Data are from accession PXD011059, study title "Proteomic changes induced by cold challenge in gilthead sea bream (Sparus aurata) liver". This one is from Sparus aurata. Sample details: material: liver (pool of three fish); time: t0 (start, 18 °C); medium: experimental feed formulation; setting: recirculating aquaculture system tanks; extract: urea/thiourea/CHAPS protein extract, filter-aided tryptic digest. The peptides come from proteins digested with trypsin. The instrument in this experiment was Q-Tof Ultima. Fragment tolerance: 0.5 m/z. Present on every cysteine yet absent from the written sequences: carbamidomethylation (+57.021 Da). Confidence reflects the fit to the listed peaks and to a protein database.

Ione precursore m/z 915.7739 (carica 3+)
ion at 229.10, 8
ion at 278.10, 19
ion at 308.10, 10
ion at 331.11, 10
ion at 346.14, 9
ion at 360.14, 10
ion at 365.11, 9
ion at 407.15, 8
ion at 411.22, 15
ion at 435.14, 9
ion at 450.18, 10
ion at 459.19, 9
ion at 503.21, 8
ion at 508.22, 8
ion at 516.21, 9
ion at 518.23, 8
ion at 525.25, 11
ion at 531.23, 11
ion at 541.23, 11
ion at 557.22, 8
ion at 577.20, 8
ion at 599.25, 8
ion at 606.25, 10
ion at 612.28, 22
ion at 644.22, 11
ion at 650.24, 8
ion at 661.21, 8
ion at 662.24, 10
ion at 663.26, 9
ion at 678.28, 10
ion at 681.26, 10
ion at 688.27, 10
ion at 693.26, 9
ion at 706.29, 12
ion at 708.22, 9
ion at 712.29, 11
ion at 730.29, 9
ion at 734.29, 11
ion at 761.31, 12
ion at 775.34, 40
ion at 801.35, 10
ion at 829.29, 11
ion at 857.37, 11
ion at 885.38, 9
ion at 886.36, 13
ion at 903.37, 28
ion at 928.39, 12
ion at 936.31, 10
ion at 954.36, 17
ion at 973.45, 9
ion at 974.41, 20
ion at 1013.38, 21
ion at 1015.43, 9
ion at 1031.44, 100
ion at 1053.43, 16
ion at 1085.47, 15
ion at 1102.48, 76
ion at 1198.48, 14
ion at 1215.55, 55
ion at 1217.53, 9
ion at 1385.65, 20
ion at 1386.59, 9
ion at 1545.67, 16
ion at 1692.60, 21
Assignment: GYGLGM[+15.9949]MVEVFCGILAGAQYSNHVR - more likely than not; GYGLGMM[+15.9949]VEVFCGILAGAQYSNHVR - less likely
Source protein: Uncharacterized oxidoreductase YjmC-like (LOC115587339, A0A671UD72)
Fragment assignments for the first candidate:
y3 +HVR: 411.22
y4 +N: 525.25
y5 +S: 612.28
y6 +Y: 775.34
y7 +Q: 903.37
y8 +A: 974.41
y9 +G: 1031.44
y10 +A: 1102.48
y11 +L: 1215.55
y13 +GI: 1385.65
y13^2+: 693.26
y14 +C: 1545.67
b3 +GYG: 278.10
b9: 954.36
b10 +V: 1053.43
b12^2+ +FC: 681.26
y4-NH3: 508.22
y7-H2O: 885.38
y10-NH3: 1085.47
b6-H2O: 577.20
b7-H2O: 708.22
b9-H2O: 936.31
y9^2+ or y14^3+: 516.21
b17^2+ or y7-NH3: 886.36
y13 13C: 1386.59